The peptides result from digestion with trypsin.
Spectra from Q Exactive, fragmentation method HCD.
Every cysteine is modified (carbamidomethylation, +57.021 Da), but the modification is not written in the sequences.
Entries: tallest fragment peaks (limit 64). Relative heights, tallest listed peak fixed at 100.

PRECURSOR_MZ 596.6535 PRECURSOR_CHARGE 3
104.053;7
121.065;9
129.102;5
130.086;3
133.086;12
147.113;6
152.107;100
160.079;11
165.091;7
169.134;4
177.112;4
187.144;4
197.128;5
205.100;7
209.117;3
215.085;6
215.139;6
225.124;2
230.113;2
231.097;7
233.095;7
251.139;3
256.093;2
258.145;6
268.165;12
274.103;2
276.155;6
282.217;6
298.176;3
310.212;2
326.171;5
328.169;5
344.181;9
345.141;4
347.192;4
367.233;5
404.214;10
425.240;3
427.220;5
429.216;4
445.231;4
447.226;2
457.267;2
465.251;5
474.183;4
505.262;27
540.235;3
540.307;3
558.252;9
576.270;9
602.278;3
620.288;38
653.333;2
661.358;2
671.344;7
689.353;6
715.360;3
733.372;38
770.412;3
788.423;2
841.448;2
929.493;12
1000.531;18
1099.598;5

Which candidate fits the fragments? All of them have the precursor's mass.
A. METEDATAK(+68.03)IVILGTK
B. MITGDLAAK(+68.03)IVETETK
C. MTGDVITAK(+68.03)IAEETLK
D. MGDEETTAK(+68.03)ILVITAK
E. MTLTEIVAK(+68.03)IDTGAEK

Answer E: MTLTEIVAK(+68.03)IDTGAEK.

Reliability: 99%
Ions assigned: immonium M at 104.053 | y1-H2O+ at 129.102 | y1-NH3+ at 130.086 | y1+ at 147.113 | internal TL-CO at 187.144 | internal TL-H2O at 197.128 | a2+ at 205.100 | b2-H2O+ at 215.085 | internal TL at 215.139 | internal TGA at 230.113 | internal TE at 231.097 | b2+ at 233.095 | internal DTG-H2O at 256.093 | y2-H2O+ at 258.145 | internal AK(+68.03) at 268.165 | internal DTG at 274.103 | y2+ at 276.155 | internal K(+68.03)I-CO at 282.217 | internal K(+68.03)I at 310.212 | internal LTE-H2O at 326.171 | b3-H2O+ at 328.169 | internal LTE at 344.181 | internal DTGA at 345.141 | y3+ at 347.192 | internal VAK(+68.03) at 367.233 | y4+ at 404.214 | internal K(+68.03)ID at 425.240 | b4-H2O+ at 429.216 | internal TLTE at 445.231 | b4+ at 447.226 | internal LTEI at 457.267 | y8++ at 465.251 | y5+ at 505.262 | b5+ at 576.270 | y6-H2O+ at 602.278 | y6+ at 620.288 | a6+ at 661.358 | b6-H2O+ at 671.344 | b6+ at 689.353 | y7-H2O+ at 715.360 | y7+ at 733.372 | b7-H2O+ at 770.412 | b7+ at 788.423 | b8-H2O+ at 841.448 | y8+ at 929.493 | y9+ at 1000.531 | y10+ at 1099.598